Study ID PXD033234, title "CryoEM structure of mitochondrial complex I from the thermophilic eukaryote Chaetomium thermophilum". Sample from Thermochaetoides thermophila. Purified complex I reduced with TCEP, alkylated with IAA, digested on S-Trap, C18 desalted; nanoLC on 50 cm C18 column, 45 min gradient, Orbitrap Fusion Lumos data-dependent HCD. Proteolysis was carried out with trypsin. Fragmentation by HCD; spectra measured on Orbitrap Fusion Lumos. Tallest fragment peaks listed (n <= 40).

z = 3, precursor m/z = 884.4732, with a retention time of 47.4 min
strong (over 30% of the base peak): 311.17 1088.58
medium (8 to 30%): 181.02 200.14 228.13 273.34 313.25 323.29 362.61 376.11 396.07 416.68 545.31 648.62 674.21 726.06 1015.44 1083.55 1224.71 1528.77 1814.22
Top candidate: NLTFPPGTMIGPSNPFPKPLPPGFK - uncertain
Annotation: a2 = 200.14; b2 = 228.13; b3-H2O = 311.17; y5 = 545.31; y21++ = 1088.58; y11 = 1224.71